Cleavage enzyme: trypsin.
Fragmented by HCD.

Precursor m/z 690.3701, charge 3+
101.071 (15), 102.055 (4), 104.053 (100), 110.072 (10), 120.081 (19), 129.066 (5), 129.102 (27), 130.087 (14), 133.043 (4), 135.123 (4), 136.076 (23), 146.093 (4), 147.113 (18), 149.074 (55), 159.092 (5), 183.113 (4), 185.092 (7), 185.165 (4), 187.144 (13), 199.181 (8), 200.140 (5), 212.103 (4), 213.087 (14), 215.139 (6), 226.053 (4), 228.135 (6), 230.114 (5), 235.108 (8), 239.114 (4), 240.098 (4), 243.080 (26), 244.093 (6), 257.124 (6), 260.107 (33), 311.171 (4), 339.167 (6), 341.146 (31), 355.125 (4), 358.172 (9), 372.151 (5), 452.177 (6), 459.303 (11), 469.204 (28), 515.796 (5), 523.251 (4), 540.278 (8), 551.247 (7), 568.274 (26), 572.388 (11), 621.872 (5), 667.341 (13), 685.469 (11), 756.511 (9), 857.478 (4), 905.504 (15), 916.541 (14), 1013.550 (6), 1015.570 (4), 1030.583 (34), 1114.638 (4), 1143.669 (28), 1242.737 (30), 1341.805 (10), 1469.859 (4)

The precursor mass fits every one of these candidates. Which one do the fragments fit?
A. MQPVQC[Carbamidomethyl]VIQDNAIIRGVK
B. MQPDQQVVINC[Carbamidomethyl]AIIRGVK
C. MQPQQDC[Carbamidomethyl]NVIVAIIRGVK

Final answer: B, MQPDQQVVINC[Carbamidomethyl]AIIRGVK. Matched fragment ions of the b and y series: 7 for A, 15 for B and 8 for C.

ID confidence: 99%
Ions assigned: {"imm(Q)": 101.07, "imm(M)": 104.05, "y1-H2O": 129.10, "y1-NH3": 130.09, "imm(C(cam))": 133.04, "y1": 147.11, "internal-PD-CO": 185.09, "internal-QV-CO": 200.14, "internal-PD": 213.09, "internal-QV": 228.14, "b2-NH3": 243.08, "internal-DQ": 244.09, "internal-QQ": 257.12, "b2": 260.11, "internal-QPD": 341.15, "internal-DQQ": 372.15, "y4": 459.30, "internal-QPDQ": 469.20, "y9++": 515.80, "internal-PDQQV": 568.27, "y5": 572.39, "y11++": 621.87, "internal-PDQQVV": 667.34, "y6": 685.47, "y7": 756.51, "y16++": 905.50, "y8": 916.54, "y9-NH3": 1013.55, "y9": 1030.58, "y10": 1143.67, "y11": 1242.74, "y12": 1341.81, "y13": 1469.86}